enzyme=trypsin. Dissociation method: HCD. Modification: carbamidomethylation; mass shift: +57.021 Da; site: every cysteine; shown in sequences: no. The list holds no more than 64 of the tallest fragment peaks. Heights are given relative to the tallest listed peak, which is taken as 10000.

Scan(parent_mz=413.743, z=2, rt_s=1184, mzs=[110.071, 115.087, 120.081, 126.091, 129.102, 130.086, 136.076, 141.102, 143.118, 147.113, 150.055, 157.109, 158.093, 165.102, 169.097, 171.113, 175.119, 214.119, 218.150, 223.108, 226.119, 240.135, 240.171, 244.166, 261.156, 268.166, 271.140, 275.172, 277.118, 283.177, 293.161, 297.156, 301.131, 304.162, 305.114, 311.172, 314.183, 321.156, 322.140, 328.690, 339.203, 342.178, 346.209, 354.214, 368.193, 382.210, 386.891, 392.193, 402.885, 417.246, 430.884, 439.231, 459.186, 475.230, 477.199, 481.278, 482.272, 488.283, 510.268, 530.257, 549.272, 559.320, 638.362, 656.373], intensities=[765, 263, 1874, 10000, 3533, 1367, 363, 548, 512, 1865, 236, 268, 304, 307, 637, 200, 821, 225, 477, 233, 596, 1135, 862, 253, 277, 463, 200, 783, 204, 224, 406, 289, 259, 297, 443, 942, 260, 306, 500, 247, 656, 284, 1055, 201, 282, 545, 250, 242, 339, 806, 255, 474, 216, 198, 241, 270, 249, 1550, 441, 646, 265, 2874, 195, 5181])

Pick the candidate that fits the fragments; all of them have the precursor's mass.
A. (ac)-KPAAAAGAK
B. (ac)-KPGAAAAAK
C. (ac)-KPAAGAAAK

(ac)-KPAAAAGAK, option A.

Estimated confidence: 99%
Annotated peaks: y8 = 656.373, y1-H2O = 129.102, y7 = 559.320, y1 = 147.113, y6 = 488.283, y1-NH3 = 130.086, int. PAA = 240.135, y4 = 346.209, int. PAAA = 311.172, a2 = 240.171, y5 = 417.246, y3 = 275.172, b3 = 339.203, int. PAAAA = 382.210, a1 = 143.118, y2 = 218.150, int. PAAAAG = 439.231, b2 = 268.166, b5 = 481.278, y8++ = 328.690, int. AAA = 214.119, b1 = 171.113, int. AAAG = 271.140